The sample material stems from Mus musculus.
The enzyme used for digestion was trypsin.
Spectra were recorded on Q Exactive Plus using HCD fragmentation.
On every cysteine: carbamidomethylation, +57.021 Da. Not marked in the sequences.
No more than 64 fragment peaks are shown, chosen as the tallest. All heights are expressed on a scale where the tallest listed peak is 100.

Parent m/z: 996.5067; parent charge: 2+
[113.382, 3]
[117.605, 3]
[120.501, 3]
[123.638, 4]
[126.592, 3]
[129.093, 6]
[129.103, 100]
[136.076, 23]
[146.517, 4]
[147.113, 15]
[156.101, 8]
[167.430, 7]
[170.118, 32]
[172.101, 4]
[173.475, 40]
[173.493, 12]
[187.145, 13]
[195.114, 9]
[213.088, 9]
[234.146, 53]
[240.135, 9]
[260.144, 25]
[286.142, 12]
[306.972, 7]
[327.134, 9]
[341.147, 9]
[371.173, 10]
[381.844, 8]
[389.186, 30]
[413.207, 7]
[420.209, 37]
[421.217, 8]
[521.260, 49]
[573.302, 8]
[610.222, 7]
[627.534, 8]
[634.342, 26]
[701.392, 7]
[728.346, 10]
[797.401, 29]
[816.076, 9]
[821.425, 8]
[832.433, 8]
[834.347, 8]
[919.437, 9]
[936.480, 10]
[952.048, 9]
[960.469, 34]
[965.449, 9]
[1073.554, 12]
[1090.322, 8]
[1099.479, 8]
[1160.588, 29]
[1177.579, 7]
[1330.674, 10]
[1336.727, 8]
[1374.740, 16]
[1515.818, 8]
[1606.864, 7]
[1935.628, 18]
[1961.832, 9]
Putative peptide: MKETQK[hydroxyisobutyryl]SIYYITGESK
Match confidence: highly likely
Mods: hydroxyisobutyrylation on K6
Elemental formula: C88H142N20O30S
Calculated monoisotopic mass: 1990.9921 Da
Cleavages seen: 11 of 15
Protein: Heat shock protein HSP 90-beta (Hsp90ab1, P11499)
Location: 476-491
Precursor neutral mass: 1990.999 Da
Identified fragments: y1-H2O at 129.103, immonium Y at 136.076, y1 at 147.113, y2 at 234.146, b2 at 260.144, internal YY at 327.134, b3-H2O at 371.173, b3 at 389.186, y4 at 420.209, y5 at 521.260, y6 at 634.342, y7 at 797.401, b6 at 832.433, y8 at 960.469, y9 at 1073.554, y10 at 1160.588